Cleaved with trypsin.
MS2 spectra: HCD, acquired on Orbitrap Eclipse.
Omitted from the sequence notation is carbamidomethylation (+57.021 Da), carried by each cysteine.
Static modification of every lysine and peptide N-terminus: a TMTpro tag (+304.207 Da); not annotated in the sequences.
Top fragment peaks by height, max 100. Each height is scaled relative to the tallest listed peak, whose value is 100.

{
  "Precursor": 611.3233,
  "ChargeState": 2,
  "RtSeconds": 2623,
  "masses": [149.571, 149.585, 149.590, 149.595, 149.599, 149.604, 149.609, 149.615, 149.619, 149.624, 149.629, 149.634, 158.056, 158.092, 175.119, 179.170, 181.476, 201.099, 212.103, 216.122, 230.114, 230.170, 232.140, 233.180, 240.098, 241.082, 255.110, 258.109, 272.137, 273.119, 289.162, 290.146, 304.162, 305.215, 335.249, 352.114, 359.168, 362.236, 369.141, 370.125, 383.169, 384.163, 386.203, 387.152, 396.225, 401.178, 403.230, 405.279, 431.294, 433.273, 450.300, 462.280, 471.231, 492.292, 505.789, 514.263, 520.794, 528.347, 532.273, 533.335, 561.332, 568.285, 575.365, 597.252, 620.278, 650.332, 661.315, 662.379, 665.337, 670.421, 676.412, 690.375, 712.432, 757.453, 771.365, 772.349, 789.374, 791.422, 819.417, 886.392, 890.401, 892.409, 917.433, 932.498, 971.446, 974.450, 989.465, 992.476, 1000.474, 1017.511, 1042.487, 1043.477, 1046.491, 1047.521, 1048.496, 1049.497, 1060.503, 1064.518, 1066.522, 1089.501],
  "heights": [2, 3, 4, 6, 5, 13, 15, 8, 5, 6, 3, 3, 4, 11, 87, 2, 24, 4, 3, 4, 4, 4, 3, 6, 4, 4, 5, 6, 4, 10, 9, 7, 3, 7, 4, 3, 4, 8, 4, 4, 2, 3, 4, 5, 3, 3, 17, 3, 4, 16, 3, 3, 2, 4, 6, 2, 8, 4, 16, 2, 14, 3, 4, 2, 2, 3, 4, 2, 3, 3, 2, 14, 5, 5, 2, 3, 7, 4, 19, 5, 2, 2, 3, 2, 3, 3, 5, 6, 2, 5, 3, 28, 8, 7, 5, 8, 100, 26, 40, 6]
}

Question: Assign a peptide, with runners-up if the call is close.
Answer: QQEELDR
Estimated confidence: confident

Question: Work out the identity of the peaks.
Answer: [(175.12, "y1"), (290.15, "y2"), (403.23, "y3"), (532.27, "y4"), (661.32, "y5"), (789.37, "y6"), (433.27, "b1"), (561.33, "b2"), (690.38, "b3"), (819.42, "b4"), (932.50, "b5"), (1047.52, "b6"), (158.09, "y1-NH3"), (272.14, "y2-H2O"), (273.12, "y2-NH3"), (386.20, "y3-NH3"), (514.26, "y4-H2O"), (771.37, "y6-H2O"), (772.35, "y6-NH3"), (405.28, "a1"), (533.34, "a2"), (662.38, "a3"), (791.42, "a4"), (369.14, "int(QEE-H2O)"), (387.15, "int(QEE)"), (305.22, "tag ion")]

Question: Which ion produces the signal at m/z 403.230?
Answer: The ion y3 accounts for m/z 403.230: the last 3 residues (LDR), charge 1+.

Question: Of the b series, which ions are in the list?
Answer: b1, b2, b3, b4, b5 and b6.

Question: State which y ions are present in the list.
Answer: y1, y2, y3, y4, y5 and y6.

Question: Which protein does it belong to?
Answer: Secretory carrier-associated membrane protein 2 (SCAMP2, O15127, Homo sapiens), residues 88 to 94; it is shared, with other genes numbering 1.